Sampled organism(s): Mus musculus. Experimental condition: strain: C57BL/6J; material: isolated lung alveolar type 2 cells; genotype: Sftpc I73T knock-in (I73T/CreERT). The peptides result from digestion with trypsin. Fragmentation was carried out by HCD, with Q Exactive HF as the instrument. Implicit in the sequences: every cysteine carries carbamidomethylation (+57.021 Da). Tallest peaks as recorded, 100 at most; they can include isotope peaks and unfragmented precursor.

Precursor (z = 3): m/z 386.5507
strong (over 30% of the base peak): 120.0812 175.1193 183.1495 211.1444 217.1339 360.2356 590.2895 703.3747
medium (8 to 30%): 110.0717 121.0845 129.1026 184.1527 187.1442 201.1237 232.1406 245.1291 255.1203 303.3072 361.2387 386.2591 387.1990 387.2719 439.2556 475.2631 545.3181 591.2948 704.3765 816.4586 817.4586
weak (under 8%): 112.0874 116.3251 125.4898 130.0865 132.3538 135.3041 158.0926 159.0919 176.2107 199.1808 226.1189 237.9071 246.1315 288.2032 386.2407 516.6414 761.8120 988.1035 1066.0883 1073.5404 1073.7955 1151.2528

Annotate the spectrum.
112.0874: immonium R-NH3; 120.0812: immonium F; 121.0845: immonium F isotope; 158.0926: y1-NH3; 175.1193: y1; 183.1495: internal PI-CO; 184.1527: internal PI-CO isotope; 211.1444: internal PI; 217.1339: a2; 232.1406: y2; 245.1291: b2; 246.1315: b2 isotope; 360.2356: y3; 361.2387: y3 isotope; 439.2556: internal PIID; 475.2631: y4; 590.2895: y5; 591.2948: y5 isotope; 703.3747: y6; 704.3765: y6 isotope; 816.4586: y7; 817.4586: y7 isotope

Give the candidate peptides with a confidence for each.
PFPIIDDKGR
Probability correct: 99%
Competing matches: none found

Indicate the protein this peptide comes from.
Peroxiredoxin-6 (Prdx6, O08709), residues 99 to 108.

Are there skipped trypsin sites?
Cleavage was missed after K8, for a total of 1.

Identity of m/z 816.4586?
Ion: y7. m/z: 816.4586. Corresponds to the last 7 residues (IIDDKGR), charge 1+.